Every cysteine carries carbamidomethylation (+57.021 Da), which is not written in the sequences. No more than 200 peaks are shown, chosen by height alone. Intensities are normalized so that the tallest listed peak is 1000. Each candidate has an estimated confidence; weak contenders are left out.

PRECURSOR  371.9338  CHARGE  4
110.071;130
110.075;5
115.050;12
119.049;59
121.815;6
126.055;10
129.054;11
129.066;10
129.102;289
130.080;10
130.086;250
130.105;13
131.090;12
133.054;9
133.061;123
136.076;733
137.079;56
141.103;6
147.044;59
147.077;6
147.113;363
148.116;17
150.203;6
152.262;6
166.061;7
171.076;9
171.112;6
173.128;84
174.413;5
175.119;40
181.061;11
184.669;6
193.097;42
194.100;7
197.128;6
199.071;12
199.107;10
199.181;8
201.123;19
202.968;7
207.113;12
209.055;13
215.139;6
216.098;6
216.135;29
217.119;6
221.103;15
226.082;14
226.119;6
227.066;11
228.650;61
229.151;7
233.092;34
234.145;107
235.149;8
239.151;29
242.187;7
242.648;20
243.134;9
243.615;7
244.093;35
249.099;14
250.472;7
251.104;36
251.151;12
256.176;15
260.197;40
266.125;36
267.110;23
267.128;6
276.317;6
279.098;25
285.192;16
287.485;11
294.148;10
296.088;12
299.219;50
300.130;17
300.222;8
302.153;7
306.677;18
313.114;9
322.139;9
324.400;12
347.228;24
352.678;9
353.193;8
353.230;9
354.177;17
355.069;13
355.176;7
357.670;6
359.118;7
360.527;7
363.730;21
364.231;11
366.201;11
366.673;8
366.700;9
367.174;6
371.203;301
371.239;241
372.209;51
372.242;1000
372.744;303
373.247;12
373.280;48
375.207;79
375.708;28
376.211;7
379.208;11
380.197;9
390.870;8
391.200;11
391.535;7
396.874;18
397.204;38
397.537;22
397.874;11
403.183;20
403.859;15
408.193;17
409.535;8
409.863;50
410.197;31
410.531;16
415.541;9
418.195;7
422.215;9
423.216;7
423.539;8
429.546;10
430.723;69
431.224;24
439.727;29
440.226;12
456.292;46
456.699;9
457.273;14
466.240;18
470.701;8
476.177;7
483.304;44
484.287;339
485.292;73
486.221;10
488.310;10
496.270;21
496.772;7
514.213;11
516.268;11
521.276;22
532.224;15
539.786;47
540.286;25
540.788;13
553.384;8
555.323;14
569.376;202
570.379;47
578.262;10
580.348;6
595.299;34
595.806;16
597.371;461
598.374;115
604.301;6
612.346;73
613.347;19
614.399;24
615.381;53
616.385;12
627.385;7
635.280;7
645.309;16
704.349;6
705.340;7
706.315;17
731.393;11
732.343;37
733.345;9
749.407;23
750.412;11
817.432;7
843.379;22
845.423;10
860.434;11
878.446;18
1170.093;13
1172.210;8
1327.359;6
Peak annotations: 110.071 = imm. H | 129.066 = int GA | 129.102 = y1-H2O | 130.086 = y1-NH3 | 130.105 = y1-H2O isotope | 131.090 = y1-NH3 isotope | 136.076 = imm. Y | 137.079 = imm. Y isotope | 147.113 = y1 | 148.116 = y1 isotope | 173.128 = int SI-CO | 201.123 = int SI | 215.139 = int IE-CO | 216.098 = int QS | 216.135 = y2-H2O | 217.119 = y2-NH3 | 234.145 = y2 | 235.149 = y2 isotope | 242.648 = y4++ | 243.134 = int IE | 244.093 = int DQ | 249.099 = int EH-H2O | 250.472 = y7+++ | 251.104 = a2 | 251.151 = int HI | 266.125 = int HGA | 267.110 = int EH | 267.128 = int HGA isotope | 279.098 = b2 | 306.677 = y6++ | 347.228 = y3 | 366.201 = y7-H2O++ | 366.700 = y7-H2O++ isotope | 375.207 = y7++ | 375.708 = y7++ isotope | 376.211 = y7++ 2nd isotope | 379.208 = int GAHI | 403.183 = int HGAH | 430.723 = y8-H2O++ | 431.224 = y8-H2O++ isotope | 439.727 = y8++ | 440.226 = y8++ isotope | 456.699 = b8-H2O++ | 476.177 = b4-H2O | 484.287 = y4 | 485.292 = y4 isotope | 496.270 = y9++ | 496.772 = y9++ isotope | 539.786 = y10++ | 540.286 = y10++ isotope | 540.788 = y10++ 2nd isotope | 555.323 = y5 | 595.299 = y11-NH3++ | 595.806 = y11-NH3++ isotope | 612.346 = y6 | 613.347 = y6 isotope | 731.393 = y7-H2O | 749.407 = y7 | 750.412 = y7 isotope | 860.434 = y8-H2O | 878.446 = y8
Possible sequences:
1) YDQSIEHGAHISK (99%)
Mods: none
Elemental formula: C64H97N19O22
Monoisotopic mass: 1483.7056 Da
Precursor error: +0.4 ppm
Intensity explained: 43%
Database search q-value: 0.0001
Protein match: Ribosome-binding factor A (rbfA, A0A857DHW8)
Position in protein: 94-106
Observed mass: 1483.706 Da
Residues the ladder does not order: Y1-D2

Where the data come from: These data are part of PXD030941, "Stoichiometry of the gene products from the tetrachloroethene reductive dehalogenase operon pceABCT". Source species: Dehalobacter restrictus. The proteins were cleaved with trypsin. The measurements used Orbitrap Exploris 480 as the mass spectrometer and HCD for fragmentation.